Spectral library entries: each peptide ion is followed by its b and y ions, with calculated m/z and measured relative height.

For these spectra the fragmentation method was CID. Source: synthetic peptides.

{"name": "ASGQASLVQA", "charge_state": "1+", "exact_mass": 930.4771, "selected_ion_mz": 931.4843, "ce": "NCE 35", "peaks": {"344.156": [20, "b4"],"415.194": [30, "b5"],"430.266": [30, "y4"],"502.226": [60, "b6"],"517.298": [50, "y5"],"588.335": [30, "y6"],"615.310": [290, "b7"],"714.378": [1000, "b8"],"716.394": [10, "y7"],"773.415": [80, "y8"],"842.437": [740, "b9"],"860.447": [30, "y9"]}}

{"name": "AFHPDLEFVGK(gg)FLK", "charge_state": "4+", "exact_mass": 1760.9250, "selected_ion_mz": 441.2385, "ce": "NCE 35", "peaks": {"147.113": [140, "y1"],"219.113": [190, "b2"],"260.197": [120, "y2"],"269.169": [30, "y6+++"],"284.629": [110, "b5++"],"318.192": [190, "y7+++"],"325.205": [150, "y4++"],"341.171": [120, "b6++"],"353.716": [450, "y5++"],"356.172": [230, "b3"],"361.206": [10, "y8+++"],"398.901": [80, "y9+++"],"403.250": [480, "y6++"],"405.693": [560, "b7++"],"407.265": [330, "y3"],"453.224": [10, "b4"],"469.594": [330, "y11+++"],"476.784": [900, "y7++"],"479.227": [710, "b8++"],"515.280": [380, "y12+++"],"528.761": [160, "b9++"],"539.280": [30, "b13+++"],"541.306": [90, "y8++"],"557.272": [30, "b10++"],"564.303": [1000, "y13+++"],"568.251": [120, "b5"],"597.848": [60, "y9++"],"649.403": [110, "y4"],"678.341": [40, "b11++"],"681.336": [220, "b6"],"703.888": [90, "y11++"],"706.425": [810, "y5"],"751.875": [180, "b12++"],"805.493": [30, "y6"],"810.378": [340, "b7"],"957.446": [140, "b8"],"1056.515": [30, "b9"]}}

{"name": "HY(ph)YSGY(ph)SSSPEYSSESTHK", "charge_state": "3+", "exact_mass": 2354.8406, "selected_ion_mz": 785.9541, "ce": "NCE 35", "peaks": {"284.172": [20, "y2"],"301.151": [20, "y5++"],"316.099": [10, "b4++"],"381.096": [70, "b2"],"385.219": [20, "y3"],"466.125": [90, "b6++"],"469.714": [70, "y8++"],"472.251": [70, "y4"],"509.641": [90, "b7++"],"534.236": [20, "y9++"],"544.159": [80, "b3"],"582.762": [1000, "y10++"],"596.673": [90, "b9++"],"601.294": [80, "y5"],"626.278": [190, "y11++"],"631.191": [20, "b4"],"645.199": [20, "b10++"],"669.794": [90, "y12++"],"688.213": [290, "b5"],"709.721": [70, "b11++"],"713.310": [80, "y13++"],"775.358": [300, "y7"],"834.825": [50, "y14++"],"863.336": [20, "y15++"],"906.852": [90, "y16++"],"931.242": [180, "b6"],"938.421": [240, "y8"],"942.806": [30, "b15++"],"988.383": [130, "y17++"],"1018.274": [120, "b7"],"1036.845": [30, "b17++"],"1067.464": [110, "y9"],"1105.306": [100, "b8"],"1109.898": [120, "y18++"],"1164.517": [480, "y10"],"1192.338": [100, "b9"],"1251.549": [40, "y11"],"1418.434": [120, "b11"],"1425.613": [10, "y13"],"1581.497": [20, "b12"]}}

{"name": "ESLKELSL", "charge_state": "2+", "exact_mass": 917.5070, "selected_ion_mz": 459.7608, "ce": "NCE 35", "peaks": {"132.102": [106, "y1"],"217.082": [24, "b2"],"219.134": [1000, "y2"],"229.634": [24, "b4++"],"294.155": [35, "b5++"],"330.166": [24, "b3"],"332.218": [59, "y3"],"351.723": [59, "y6++"],"394.213": [94, "b7++"],"395.239": [47, "y7++"],"589.356": [235, "y5"],"700.388": [71, "b6"],"702.440": [59, "y6"],"787.420": [106, "b7"]}}

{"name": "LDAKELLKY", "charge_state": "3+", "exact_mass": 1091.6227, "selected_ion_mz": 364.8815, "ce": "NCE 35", "peaks": {"182.081": [50, "y1"],"229.118": [160, "b2"],"268.676": [30, "y4++"],"279.150": [20, "b5++"],"310.176": [40, "y2"],"335.692": [40, "b6++"],"397.245": [30, "y6++"],"423.260": [90, "y3"],"432.763": [640, "y7++"],"456.282": [10, "b8++"],"490.277": [1000, "y8++"],"536.344": [30, "y4"],"557.293": [20, "b5"],"665.387": [20, "y5"],"670.377": [20, "b6"]}}

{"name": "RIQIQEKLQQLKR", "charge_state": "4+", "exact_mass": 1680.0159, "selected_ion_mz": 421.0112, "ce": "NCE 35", "peaks": {"135.600": [20, "b2++"],"175.119": [220, "y1"],"199.629": [120, "b3++"],"208.653": [20, "y3++"],"224.810": [40, "y5+++"],"256.171": [40, "b4++"],"262.505": [10, "y6+++"],"270.192": [190, "b2"],"272.682": [40, "y4++"],"299.515": [100, "b7+++"],"303.214": [160, "y2"],"305.203": [90, "y7+++"],"320.200": [50, "b5++"],"336.711": [70, "y5++"],"348.217": [30, "y8+++"],"379.896": [110, "b9+++"],"384.722": [240, "b6++"],"390.903": [50, "y9+++"],"393.253": [380, "y6++"],"398.251": [1000, "b3"],"416.298": [40, "y3"],"428.598": [80, "y10+++"],"448.769": [90, "b7++"],"457.301": [410, "y7++"],"460.277": [50, "b11+++"],"471.284": [50, "y11+++"],"502.975": [60, "b12+++"],"505.311": [100, "b8++"],"508.979": [270, "y12+++"],"511.335": [500, "b4"],"521.822": [640, "y8++"],"544.357": [170, "y4"],"569.341": [240, "b9++"],"585.851": [230, "y9++"],"633.370": [70, "b10++"],"639.394": [120, "b5"],"642.393": [250, "y10++"],"672.415": [120, "y5"],"689.912": [20, "b11++"],"706.423": [50, "y11++"],"768.436": [90, "b6"],"785.499": [90, "y6"]}}

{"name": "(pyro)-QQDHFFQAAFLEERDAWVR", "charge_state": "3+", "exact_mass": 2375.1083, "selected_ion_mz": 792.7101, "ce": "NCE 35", "peaks": {"401.720": [80, "y6++"],"457.693": [30, "b7++"],"460.267": [20, "y3"],"466.241": [80, "y7++"],"492.184": [250, "b4"],"493.212": [110, "b8++"],"530.762": [10, "y8++"],"531.304": [300, "y4"],"587.304": [30, "y9++"],"639.252": [170, "b5"],"646.331": [40, "y5"],"658.807": [10, "b11++"],"660.838": [40, "y10++"],"696.357": [120, "y11++"],"731.875": [200, "y12++"],"795.905": [30, "y13++"],"802.432": [10, "y6"],"865.900": [20, "b14++"],"869.439": [1000, "y14++"],"914.379": [120, "b7"],"923.413": [260, "b15++"],"931.474": [20, "y7"],"958.932": [70, "b16++"],"985.416": [50, "b8"],"1011.503": [60, "y16++"],"1051.971": [70, "b17++"],"1056.453": [50, "b9"],"1060.517": [30, "y8"],"1069.016": [30, "y17++"],"1101.506": [60, "b18++"],"1203.522": [30, "b10"],"1445.648": [20, "b12"]}}

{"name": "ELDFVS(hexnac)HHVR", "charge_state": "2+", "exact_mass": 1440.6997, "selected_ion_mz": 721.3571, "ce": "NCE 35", "peaks": {"243.134": [80, "b2"],"274.187": [270, "y2"],"358.161": [110, "b3"],"411.246": [630, "y3"],"469.246": [10, "y6++"],"505.229": [100, "b4"],"516.238": [30, "b7++"],"542.780": [610, "y7++"],"548.305": [680, "y4"],"584.767": [50, "b8++"],"600.294": [590, "y8++"],"604.298": [500, "b5"],"634.301": [70, "b9++"],"656.836": [370, "y9++"],"838.417": [1000, "y5"],"894.409": [530, "b6"],"937.485": [390, "y6"],"1031.468": [170, "b7"],"1084.553": [150, "y7"],"1168.527": [150, "b8"],"1199.580": [150, "y8"],"1267.595": [210, "b9"],"1312.664": [30, "y9"]}}

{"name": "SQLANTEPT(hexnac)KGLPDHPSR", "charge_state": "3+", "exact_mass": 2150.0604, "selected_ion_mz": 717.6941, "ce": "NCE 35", "peaks": {"216.098": [100, "b2"],"248.635": [10, "y4++"],"329.182": [140, "b3"],"354.675": [40, "y6++"],"359.204": [20, "y3"],"400.219": [70, "b4"],"496.263": [150, "y4"],"514.262": [30, "b5"],"611.290": [60, "y5"],"615.310": [90, "b6"],"637.317": [40, "b10++"],"655.839": [30, "y10++"],"704.365": [290, "y11++"],"708.342": [230, "y6"],"744.352": [40, "b7"],"768.886": [110, "y12++"],"770.896": [20, "b13++"],"819.410": [310, "y13++"],"821.426": [40, "y7"],"841.405": [10, "b8"],"876.432": [680, "y14++"],"878.448": [30, "y8"],"911.950": [880, "y15++"],"968.492": [1000, "y16++"],"988.982": [20, "b17++"],"1006.543": [10, "y9"]}}

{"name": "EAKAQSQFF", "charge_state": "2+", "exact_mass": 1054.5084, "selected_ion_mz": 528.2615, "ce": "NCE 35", "peaks": {"166.086": [461, "y1"],"201.087": [51, "b2"],"313.155": [1000, "y2"],"329.182": [103, "b3"],"372.188": [51, "b7++"],"400.219": [103, "b4"],"428.222": [231, "y7++"],"441.213": [128, "y3"],"445.722": [564, "b8++"],"463.740": [77, "y8++"],"615.310": [51, "b6"],"656.304": [77, "y5"],"727.341": [179, "y6"],"743.368": [256, "b7"],"855.436": [231, "y7"],"890.437": [333, "b8"]}}

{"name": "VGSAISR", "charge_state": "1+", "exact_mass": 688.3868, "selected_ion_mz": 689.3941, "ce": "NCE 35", "peaks": {"244.129": [221, "b3"],"262.151": [273, "y2"],"315.166": [805, "b4"],"375.235": [195, "y3"],"428.250": [1000, "b5"],"446.272": [325, "y4"],"515.282": [649, "b6"],"533.304": [532, "y5"],"590.326": [234, "y6"]}}

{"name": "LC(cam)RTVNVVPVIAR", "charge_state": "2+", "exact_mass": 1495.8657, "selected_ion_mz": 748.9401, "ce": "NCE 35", "peaks": {"246.156": [35, "y2"],"274.122": [70, "b2"],"359.240": [35, "y3"],"422.229": [35, "b7++"],"430.223": [193, "b3"],"434.274": [53, "y8++"],"458.309": [53, "y4"],"471.763": [140, "b8++"],"483.808": [18, "y9++"],"520.289": [123, "b9++"],"531.271": [70, "b4"],"555.361": [860, "y5"],"569.824": [35, "b10++"],"612.383": [333, "y11++"],"626.366": [35, "b11++"],"630.339": [53, "b5"],"654.430": [438, "y6"],"661.884": [53, "b12++"],"692.398": [193, "y12++"],"753.498": [70, "y7"],"843.451": [211, "b7"],"867.541": [544, "y8"],"942.519": [1000, "b8"],"966.609": [368, "y9"],"1067.657": [684, "y10"],"1138.640": [228, "b10"],"1223.758": [53, "y11"],"1251.724": [158, "b11"],"1322.761": [368, "b12"]}}

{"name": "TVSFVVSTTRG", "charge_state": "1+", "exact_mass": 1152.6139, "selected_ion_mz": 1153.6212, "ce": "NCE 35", "peaks": {"434.236": [60, "y4"],"435.224": [50, "b4"],"521.268": [90, "y5"],"534.292": [110, "b5"],"620.336": [130, "y6"],"633.361": [50, "b6"],"719.405": [100, "y7"],"720.393": [30, "b7"],"821.440": [10, "b8"],"866.473": [180, "y8"],"953.505": [120, "y9"],"1052.573": [180, "y10"],"1078.589": [1000, "b10"]}}